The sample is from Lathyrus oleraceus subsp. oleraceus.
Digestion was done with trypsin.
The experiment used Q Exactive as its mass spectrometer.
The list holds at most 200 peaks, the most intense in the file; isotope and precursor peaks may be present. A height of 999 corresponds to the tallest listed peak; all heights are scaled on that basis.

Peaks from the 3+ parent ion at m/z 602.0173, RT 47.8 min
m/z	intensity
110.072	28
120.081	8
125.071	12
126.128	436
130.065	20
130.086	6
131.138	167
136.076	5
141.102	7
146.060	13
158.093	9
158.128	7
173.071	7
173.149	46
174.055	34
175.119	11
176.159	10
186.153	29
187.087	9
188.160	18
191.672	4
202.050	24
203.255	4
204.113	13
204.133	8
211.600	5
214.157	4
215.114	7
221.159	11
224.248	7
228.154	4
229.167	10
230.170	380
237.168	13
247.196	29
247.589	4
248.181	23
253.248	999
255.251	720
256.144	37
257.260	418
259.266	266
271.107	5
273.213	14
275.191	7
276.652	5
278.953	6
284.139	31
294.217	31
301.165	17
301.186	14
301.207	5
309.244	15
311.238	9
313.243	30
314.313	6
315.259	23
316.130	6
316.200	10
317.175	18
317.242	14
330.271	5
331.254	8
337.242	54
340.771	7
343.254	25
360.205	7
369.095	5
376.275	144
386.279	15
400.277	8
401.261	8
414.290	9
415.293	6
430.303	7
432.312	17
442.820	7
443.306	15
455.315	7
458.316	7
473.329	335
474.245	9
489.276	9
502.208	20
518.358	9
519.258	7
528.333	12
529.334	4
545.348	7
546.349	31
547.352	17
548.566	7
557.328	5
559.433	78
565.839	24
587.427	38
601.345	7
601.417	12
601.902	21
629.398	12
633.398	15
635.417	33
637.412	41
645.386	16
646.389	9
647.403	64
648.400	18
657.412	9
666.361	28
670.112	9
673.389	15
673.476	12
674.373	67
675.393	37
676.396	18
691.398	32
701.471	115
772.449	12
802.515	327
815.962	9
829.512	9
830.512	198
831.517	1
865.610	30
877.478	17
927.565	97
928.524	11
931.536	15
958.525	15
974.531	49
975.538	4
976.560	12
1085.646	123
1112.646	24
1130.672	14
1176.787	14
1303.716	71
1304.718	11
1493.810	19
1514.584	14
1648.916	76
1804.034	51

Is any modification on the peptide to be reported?
Yes - a TMT 6/10/11-plex tag on the N-terminus, a TMT 6/10/11-plex tag on K1, dioxidation on W6 and a TMT 6/10/11-plex tag on K8.

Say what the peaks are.
- reporter ion, 126.128
- reporter ion, 131.138
- intact tag, 230.170
- y2 2+, 237.168
- b1 2+, 294.217
- y1, 376.275
- y2-H2O, 455.315
- y2, 473.329
- int(PWW[Dioxidation]), 502.208
- b5 2+, 557.328
- a1, 559.433
- b1, 587.427
- b6 2+, 666.361
- y3-H2O, 673.389
- a2, 673.476
- y3-NH3, 674.373
- y3, 691.398
- b2, 701.471
- a3, 802.515
- b3, 830.512
- b3 iso1, 831.517
- y4, 877.478
- b4, 927.565
- y5, 974.531
- y5 iso1, 975.538
- prec, 1804.034

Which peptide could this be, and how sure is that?
[TMT6plex]-K[TMT6plex]NEPWW[Dioxidation]PK[TMT6plex]
Certainty: 0.90

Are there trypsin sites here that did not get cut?
Count: 1. Location: after K1.

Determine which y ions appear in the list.
y1, y2, y3, y4 and y5.

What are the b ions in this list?
b1, b2, b3, b4, b5 and b6.